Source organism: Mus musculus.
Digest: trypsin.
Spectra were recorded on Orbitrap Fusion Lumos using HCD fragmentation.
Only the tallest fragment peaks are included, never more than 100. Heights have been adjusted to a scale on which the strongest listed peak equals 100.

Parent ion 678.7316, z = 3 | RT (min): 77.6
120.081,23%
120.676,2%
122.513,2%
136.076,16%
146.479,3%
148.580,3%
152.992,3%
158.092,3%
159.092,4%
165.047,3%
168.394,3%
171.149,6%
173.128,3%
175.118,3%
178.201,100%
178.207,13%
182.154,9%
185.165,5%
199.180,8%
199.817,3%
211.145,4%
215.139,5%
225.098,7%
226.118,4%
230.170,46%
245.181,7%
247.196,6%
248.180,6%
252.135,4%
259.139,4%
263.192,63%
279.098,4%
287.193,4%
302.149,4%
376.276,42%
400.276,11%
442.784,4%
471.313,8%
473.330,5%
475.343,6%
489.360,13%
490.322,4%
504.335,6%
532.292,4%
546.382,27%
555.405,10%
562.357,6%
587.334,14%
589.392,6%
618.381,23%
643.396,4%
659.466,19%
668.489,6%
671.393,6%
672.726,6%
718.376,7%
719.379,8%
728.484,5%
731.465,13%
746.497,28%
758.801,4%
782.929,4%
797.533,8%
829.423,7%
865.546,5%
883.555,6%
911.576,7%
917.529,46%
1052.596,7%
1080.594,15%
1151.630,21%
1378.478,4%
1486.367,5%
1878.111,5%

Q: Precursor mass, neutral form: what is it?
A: 2033.173 Da = 3 × (m/z − 1.00728).

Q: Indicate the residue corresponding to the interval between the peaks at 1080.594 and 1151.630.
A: The match is alanine (A): gap 71.036, residue mass 71.037.

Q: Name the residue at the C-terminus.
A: K = lysine.

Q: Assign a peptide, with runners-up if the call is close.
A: (tmt)-GIAFLADYAHSLGLK(tmt) - 0.99

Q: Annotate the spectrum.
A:
120.081	immonium F
136.076	immonium Y
225.098	int. HS
230.170	cleaved tag
245.181	y2++
279.098	int. DY
287.193	b1+
376.276	y1+
400.276	b2+
471.313	b3+
489.360	y2+
546.382	y3+
618.381	b4+
659.466	y4+
672.726	prec-H2O+++
728.484	y5-H2O+
731.465	b5+
746.497	y5+
865.546	y6-H2O+
883.555	y6+
917.529	b7+
1052.596	a8+
1080.594	b8+
1151.630	b9+

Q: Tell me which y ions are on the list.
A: y1, y2, y3, y4, y5 and y6.